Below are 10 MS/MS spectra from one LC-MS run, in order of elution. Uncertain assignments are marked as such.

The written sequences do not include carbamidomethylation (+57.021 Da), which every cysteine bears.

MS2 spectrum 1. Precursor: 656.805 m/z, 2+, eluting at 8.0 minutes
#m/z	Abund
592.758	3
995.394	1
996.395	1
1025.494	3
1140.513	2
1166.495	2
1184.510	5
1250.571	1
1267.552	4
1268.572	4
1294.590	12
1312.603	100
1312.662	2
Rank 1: TADKAEAVGDAVK with a calcium ion in place of two protons (+37.947 Da); the site is not settled
Reliability: possible
Alternative assignments: none
Ion assignments:
- 996.395: b(10)
- 1025.494: y(10)
- 1140.513: y(11)
- 1166.495: b(12)
- 1312.603: prec

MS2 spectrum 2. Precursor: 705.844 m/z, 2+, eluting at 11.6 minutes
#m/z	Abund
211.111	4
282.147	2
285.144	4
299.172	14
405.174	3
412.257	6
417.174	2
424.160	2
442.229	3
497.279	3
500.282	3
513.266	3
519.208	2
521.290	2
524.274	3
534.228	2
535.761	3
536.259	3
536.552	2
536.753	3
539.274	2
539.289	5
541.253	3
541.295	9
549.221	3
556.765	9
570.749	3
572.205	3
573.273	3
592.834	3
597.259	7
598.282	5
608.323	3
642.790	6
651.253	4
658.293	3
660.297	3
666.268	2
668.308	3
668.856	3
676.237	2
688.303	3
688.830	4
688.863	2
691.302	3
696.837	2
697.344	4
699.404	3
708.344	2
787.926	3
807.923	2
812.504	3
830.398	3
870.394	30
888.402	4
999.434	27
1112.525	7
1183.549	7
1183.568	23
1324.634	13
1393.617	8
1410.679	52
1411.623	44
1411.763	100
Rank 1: NIAIEGTNDAAN[Ammonia-loss]PK
Reliability: unlikely
Alternative assignments: NIAIEGTN[Ammonia-loss]DAANPK - unlikely
The doubt is over which residue is modified.
Ion assignments (top candidate):
- 211.111: b(2)-NH3
- 282.147: b(3)-NH3
- 299.172: b(3)
- 412.257: b(4)
- 524.274: b(5)-NH3
- 541.295: b(5)
- 556.765: y(11)^2
- 598.282: y(6)
- 696.837: prec-H2O^2
- 697.344: prec-NH3^2
- 870.394: y(9)
- 999.434: y(10)
- 1112.525: y(11)
- 1183.568: y(12)
- 1410.679: prec

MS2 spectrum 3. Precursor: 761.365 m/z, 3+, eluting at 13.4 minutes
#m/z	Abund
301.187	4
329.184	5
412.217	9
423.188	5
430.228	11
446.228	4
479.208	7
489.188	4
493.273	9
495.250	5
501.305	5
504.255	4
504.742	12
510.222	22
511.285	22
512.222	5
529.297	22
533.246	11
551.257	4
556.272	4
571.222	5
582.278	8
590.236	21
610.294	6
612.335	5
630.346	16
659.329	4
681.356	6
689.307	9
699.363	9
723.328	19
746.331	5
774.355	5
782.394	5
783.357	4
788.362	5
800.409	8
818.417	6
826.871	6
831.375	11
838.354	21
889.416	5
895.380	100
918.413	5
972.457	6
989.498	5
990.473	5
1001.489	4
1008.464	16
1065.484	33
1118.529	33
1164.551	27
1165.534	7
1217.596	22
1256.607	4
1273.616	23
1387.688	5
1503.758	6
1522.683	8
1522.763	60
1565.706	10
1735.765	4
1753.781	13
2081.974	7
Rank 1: TVGATVTSTN[Deamidated]GQVGIGDNVSM[Oxidation]EK
Reliability: probable
Alternative assignments: none
Residues the ladder does not order: T1-V2, G3-A4, N10-G11, N18-V19, M21-K23
Ion assignments:
- 301.187: a(4)
- 329.184: b(4)
- 412.217: b(5)-H2O
- 423.188: y(3)
- 430.228: b(5)
- 501.305: a(6)
- 504.742: y(9)^2
- 510.222: y(4)
- 511.285: b(6)-H2O
- 529.297: b(6)
- 533.246: y(10)^2
- 612.335: b(7)-H2O
- 630.346: b(7)
- 659.329: y(6)-CH4SO
- 699.363: b(8)-H2O
- 723.328: y(6)
- 774.355: y(15)-H2O^2
- 783.357: y(15)^2
- 800.409: b(9)-H2O
- 818.417: b(9)
- 826.871: y(16)^2
- 838.354: y(7)
- 895.380: y(8)
- 918.413: y(18)-NH3^2
- 972.457: b(11)-H2O
- 990.473: b(11)
- 1001.489: y(10)-CH4SO
- 1008.464: y(9)
- 1065.484: y(10)
- 1118.529: b(12)
- 1164.551: y(11)
- 1217.596: b(13)
- 1256.607: b(14)-H2O
- 1387.688: b(15)
- 1565.706: y(15)
- 1735.765: y(17)-H2O
- 1753.781: y(17)
- 2081.974: y(21)

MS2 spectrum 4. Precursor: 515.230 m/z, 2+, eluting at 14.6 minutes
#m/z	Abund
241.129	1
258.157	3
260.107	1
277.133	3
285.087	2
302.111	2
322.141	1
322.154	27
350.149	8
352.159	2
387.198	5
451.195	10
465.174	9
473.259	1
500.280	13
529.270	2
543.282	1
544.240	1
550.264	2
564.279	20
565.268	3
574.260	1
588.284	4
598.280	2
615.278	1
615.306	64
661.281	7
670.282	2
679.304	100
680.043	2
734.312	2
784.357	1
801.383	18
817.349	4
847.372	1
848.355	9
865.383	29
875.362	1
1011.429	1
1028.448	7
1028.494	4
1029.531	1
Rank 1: YWDIEM[Oxidation]R as its M+1 isotope
Reliability: confident
Alternative assignments: none
Residues the ladder does not order: M6-R7
Ion assignments:
- 258.157: y(2)-CH4SO
- 302.111: internal WD
- 322.154: y(2)
- 350.149: b(2)
- 387.198: y(3)-CH4SO
- 451.195: y(3)
- 465.174: b(3)
- 500.280: y(4)-CH4SO
- 544.240: internal WDIE
- 564.279: y(4)
- 615.306: y(5)-CH4SO
- 679.304: y(5)
- 801.383: y(6)-CH4SO
- 847.372: y(6)-H2O
- 848.355: y(6)-NH3
- 865.383: y(6)
- 1028.448: prec

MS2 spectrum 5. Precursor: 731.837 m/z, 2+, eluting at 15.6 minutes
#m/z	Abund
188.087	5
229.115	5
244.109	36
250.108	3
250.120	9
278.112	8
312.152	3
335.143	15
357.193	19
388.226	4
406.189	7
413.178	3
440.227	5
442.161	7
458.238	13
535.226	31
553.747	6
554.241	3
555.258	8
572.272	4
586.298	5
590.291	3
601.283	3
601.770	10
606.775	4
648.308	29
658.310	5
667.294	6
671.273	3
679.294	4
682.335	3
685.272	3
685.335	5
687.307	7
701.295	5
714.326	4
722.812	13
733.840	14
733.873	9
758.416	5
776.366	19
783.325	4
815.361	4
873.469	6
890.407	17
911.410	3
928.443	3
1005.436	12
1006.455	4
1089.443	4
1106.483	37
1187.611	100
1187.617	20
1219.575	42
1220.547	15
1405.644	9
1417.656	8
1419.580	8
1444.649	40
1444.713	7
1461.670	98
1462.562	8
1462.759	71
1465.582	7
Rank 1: GWITN[Deamidated]NQIEACR
Reliability: probable
Alternative assignments: none
Residues the ladder does not order: C11-R12
Ion assignments:
- 244.109: b(2)
- 335.143: y(2)
- 357.193: b(3)
- 406.189: y(3)
- 440.227: b(4)-H2O
- 458.238: b(4)
- 535.226: y(4)
- 553.747: y(9)^2
- 555.258: b(5)-H2O
- 601.283: y(10)-H2O^2
- 601.770: y(10)-NH3^2
- 648.308: y(5)
- 687.307: b(6)
- 776.366: y(6)
- 815.361: b(7)
- 890.407: y(7)
- 911.410: b(8)-NH3
- 928.443: b(8)
- 1005.436: y(8)
- 1089.443: y(9)-NH3
- 1106.483: y(9)
- 1219.575: y(10)
- 1405.644: y(11)

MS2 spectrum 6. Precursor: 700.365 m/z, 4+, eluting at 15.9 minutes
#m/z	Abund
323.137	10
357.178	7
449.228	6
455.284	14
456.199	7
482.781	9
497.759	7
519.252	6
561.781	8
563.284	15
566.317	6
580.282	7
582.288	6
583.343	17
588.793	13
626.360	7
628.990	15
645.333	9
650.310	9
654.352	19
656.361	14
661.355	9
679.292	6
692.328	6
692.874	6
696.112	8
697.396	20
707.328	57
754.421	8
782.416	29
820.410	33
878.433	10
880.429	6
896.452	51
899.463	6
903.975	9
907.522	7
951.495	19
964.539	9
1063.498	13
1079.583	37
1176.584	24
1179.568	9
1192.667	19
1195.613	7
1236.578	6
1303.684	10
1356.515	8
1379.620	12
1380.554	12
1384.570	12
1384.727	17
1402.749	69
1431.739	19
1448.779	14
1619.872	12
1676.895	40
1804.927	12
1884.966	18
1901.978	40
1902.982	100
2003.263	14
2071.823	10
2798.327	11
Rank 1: AVRPTEQNPEGGIQEIN[Deamidated]GPIHISNVK
Reliability: confident
Alternative assignments: none
Residues the ladder does not order: A1-E6, P9-E10, I13-Q14, P19-I20, H21-I22, S23-K26
Ion assignments:
- 482.781: y(9)^2
- 561.781: b(10)^2
- 582.288: internal PEGGIQ
- 626.360: a(6)
- 654.352: b(6)
- 661.355: y(12)^2
- 696.112: prec-NH3^4
- 697.396: y(6)
- 754.421: a(7)
- 782.416: b(7)
- 878.433: b(8)-H2O
- 896.452: b(8)
- 907.522: y(8)
- 964.539: y(9)
- 1079.583: y(10)
- 1176.584: b(22)^2
- 1179.568: b(11)
- 1192.667: y(11)
- 1236.578: b(12)
- 1303.684: y(12)-H2O
- 1431.739: y(13)-H2O
- 1619.872: y(15)
- 1676.895: y(16)
- 1884.966: y(18)-H2O
- 1902.982: y(18)

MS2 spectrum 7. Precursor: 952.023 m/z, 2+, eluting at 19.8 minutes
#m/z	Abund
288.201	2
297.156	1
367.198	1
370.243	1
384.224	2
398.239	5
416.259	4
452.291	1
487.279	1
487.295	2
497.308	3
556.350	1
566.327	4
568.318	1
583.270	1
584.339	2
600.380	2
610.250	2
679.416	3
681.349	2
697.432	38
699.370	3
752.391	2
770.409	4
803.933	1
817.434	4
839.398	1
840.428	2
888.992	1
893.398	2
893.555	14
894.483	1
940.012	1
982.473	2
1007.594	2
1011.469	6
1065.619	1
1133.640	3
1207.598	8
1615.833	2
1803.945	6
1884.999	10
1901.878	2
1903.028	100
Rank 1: VGIQVSDAS[Dehydrated]GNPVPLAQLR
Reliability: probable
Alternative assignments: none
Residues the ladder does not order: G2-I3, S9-G10, P12-V13, L18-R19
Ion assignments:
- 288.201: y(2)
- 370.243: a(4)
- 398.239: b(4)
- 416.259: y(3)
- 487.295: y(4)
- 497.308: b(5)
- 566.327: b(6)-H2O
- 584.339: b(6)
- 600.380: y(5)
- 681.349: b(7)-H2O
- 697.432: y(6)
- 699.370: b(7)
- 752.391: b(8)-H2O
- 770.409: b(8)
- 817.434: y(16)^2
- 893.555: y(8)
- 1007.594: y(9)
- 1133.640: y(11)
- 1615.833: b(17)
- 1803.945: y(18)
- 1903.028: prec

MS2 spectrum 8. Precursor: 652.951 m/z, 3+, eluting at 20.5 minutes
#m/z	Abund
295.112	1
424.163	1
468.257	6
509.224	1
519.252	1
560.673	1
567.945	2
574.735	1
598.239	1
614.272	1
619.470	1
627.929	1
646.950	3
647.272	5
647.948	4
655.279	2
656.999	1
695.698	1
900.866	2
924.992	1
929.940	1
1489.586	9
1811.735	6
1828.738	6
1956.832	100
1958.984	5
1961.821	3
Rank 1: RPVDPEDAFEPFGWEK and a calcium ion in place of two protons (+37.947 Da), position not fixed by the fragments
Reliability: possible
Alternative assignments: none
Ion assignments:
- 468.257: b(4)
- 519.252: y(4)
- 574.735: y(9)^2
- 646.950: prec-H2O^3
- 647.272: prec-NH3^3
- 900.866: y(15)^2
- 1489.586: y(12)
- 1956.832: prec

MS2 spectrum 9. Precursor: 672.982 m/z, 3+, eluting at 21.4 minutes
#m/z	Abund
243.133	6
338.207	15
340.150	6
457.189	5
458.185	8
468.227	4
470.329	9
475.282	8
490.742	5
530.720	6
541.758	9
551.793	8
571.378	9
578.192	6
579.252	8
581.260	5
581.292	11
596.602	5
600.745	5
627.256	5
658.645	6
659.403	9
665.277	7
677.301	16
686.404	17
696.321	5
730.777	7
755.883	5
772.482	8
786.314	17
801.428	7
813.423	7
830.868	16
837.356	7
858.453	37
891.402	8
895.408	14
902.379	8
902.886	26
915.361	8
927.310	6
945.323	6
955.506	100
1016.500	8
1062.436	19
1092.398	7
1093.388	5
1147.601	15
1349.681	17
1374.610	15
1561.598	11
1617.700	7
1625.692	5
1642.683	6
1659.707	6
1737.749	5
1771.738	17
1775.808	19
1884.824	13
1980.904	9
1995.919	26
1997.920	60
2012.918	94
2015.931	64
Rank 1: ELLNEYEFPGDDTPIIK plus an aluminium ion in place of three protons (+23.958 Da), site not determined
Reliability: probable
Alternative assignments: none
Ion assignments:
- 243.133: b(2)
- 338.207: b(3)-H2O
- 470.329: y(4)
- 551.793: y(10)^2
- 571.378: y(5)
- 686.404: y(6)
- 786.314: b(6)
- 801.428: y(7)
- 858.453: y(8)
- 915.361: b(7)
- 955.506: y(9)
- 1062.436: b(8)

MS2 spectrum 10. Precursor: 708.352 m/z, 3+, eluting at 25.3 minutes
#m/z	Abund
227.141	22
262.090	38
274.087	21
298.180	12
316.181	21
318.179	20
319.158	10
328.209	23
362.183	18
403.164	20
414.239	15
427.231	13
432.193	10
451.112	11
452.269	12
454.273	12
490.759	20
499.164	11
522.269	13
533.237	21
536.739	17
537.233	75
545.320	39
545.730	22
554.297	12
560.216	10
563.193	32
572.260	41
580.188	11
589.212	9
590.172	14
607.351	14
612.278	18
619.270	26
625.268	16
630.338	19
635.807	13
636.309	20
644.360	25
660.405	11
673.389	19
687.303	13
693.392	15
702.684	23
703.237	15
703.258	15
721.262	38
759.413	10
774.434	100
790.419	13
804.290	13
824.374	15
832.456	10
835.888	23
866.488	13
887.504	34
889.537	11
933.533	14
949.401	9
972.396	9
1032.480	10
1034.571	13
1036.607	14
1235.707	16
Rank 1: CEICSAPATVFLTQIIN[Deamidated]GK
Reliability: probable
Alternative assignments: none
Residues the ladder does not order: C1-I3, S5-A6, P7-V10, N17-K19
Ion assignments:
- 262.090: a(2)
- 319.158: y(3)
- 403.164: b(3)
- 432.193: internal ICSA
- 545.320: y(5)
- 563.193: b(4)
- 644.360: y(12)-H2O^2
- 673.389: y(6)
- 693.392: y(13)-NH3^2
- 702.684: prec-NH3^3
- 703.258: b(6)-H2O
- 721.262: b(6)
- 774.434: y(7)
- 887.504: y(8)
- 972.396: b(9)-H2O
- 1034.571: y(9)

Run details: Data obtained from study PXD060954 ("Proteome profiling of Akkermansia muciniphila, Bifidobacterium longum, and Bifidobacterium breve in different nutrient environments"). The specimen is from Akkermansia muciniphila ATCC BAA-835. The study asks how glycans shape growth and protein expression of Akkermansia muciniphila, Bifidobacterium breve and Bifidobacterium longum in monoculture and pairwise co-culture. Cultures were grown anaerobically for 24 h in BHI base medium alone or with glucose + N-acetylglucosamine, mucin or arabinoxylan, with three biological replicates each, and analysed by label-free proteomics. Conditions of this sample: strain: ATCC BAA-835; treatment: monoculture; medium: BHI base medium; material: cell pellet; time: 24 h. Digest: trypsin. Measured on timsTOF Pro.